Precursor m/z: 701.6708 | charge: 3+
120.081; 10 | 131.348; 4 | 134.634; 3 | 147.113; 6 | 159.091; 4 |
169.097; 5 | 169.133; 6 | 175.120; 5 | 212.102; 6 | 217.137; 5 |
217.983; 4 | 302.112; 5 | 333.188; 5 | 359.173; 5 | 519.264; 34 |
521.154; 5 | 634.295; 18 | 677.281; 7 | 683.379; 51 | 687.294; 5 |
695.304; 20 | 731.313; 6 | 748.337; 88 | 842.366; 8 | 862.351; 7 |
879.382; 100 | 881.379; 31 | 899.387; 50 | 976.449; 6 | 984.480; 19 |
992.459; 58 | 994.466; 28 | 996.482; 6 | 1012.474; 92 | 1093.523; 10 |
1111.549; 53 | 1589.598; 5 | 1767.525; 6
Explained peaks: y1 175.120 | y3 333.188 | y4 519.264 | y5 634.295 | y6 748.337 | y7 879.382 | y8 992.459 | b6 695.304 | b7 842.366 | b8 899.387 | b9 1012.474 | b10 1111.549 | y6-NH3 731.313 | y7-NH3 862.351 | b6-H2O 677.281 | b8-H2O 881.379 | b9-H2O 994.466 | b10-H2O 1093.523 | a9 984.480 | internal DW 302.112 | internal LMN 359.173 | immonium F 120.081 | immonium W 159.091
Rank 1: EAEDHIFGLVLMNDWSAR, near certain
Modifications: none | Monoisotopic mass: 2101.9891 Da | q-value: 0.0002 | From protein: Fumarylacetoacetase (LOC113499314, A0A7E5W5P6) | Location: 222-239 | Measured neutral mass: 2101.991 Da

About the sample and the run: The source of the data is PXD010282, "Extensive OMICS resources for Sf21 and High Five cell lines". The study covers Spodoptera frugiperda and Trichoplusia ni. The enzyme used for digestion was trypsin. Fragments with a clear isotope pattern were recalculated as singly charged ions.